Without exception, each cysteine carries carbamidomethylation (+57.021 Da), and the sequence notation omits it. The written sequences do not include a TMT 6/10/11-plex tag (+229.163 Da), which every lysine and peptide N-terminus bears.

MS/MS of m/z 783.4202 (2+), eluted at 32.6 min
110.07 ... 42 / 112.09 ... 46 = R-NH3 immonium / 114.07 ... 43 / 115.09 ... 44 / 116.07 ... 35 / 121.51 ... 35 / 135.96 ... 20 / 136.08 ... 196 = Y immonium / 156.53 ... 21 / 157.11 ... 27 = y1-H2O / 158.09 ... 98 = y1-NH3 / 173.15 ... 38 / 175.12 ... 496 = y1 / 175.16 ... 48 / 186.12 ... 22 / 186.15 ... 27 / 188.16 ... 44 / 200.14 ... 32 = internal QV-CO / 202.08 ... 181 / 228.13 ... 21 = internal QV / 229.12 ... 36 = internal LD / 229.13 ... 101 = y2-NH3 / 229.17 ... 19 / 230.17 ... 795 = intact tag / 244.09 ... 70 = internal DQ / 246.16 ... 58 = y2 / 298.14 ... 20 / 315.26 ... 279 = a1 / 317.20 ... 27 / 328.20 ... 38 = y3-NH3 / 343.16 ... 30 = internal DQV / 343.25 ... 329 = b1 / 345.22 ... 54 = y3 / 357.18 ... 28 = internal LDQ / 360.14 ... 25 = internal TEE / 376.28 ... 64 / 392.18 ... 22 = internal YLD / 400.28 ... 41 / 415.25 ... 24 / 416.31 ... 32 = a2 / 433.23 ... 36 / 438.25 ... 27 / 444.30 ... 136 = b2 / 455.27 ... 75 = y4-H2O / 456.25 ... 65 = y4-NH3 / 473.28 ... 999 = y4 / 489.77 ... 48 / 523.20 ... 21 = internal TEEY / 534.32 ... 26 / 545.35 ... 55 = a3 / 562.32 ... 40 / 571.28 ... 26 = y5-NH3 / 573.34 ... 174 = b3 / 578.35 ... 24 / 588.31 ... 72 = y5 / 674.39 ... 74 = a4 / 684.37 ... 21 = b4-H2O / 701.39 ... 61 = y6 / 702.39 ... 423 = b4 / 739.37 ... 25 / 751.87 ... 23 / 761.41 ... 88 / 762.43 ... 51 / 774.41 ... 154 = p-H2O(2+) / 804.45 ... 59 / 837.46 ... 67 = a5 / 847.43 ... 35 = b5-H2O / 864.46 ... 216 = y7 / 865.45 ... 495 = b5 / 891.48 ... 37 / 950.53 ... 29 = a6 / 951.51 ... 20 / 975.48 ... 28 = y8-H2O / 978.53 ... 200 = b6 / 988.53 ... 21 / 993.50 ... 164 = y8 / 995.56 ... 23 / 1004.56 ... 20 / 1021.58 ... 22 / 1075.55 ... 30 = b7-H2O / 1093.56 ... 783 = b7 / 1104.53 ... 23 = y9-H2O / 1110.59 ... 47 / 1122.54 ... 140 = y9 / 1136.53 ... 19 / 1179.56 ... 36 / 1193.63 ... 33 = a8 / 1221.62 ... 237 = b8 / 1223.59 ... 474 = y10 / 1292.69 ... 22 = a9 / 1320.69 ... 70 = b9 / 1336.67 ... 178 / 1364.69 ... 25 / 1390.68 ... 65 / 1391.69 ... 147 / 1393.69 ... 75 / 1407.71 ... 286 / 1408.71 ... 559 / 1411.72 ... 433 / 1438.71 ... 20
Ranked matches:
1. LTEEYLDQVAR, 0.99
Modifications: only the fixed ones; Formula: C66[13C]4H113N16[15N]O23; Bond coverage: 10 of 10; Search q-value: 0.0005
Apparently also in the isolation window: GQFLSPEAMK/2 at m/z 783.44, with 376.28 [y1]; 415.25 [b2]; 562.32 [b3]; 578.35 [y3]; 762.43 [b5]; 804.45 [y5]; 891.48 [y6]; 988.53 [b7]; 1004.56 [y7]

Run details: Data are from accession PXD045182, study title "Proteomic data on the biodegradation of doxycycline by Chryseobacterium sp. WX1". The material is from Chryseobacterium sp. P567. Digestion: trypsin. The measurements used Orbitrap Exploris 480 as the mass spectrometer and HCD for fragmentation.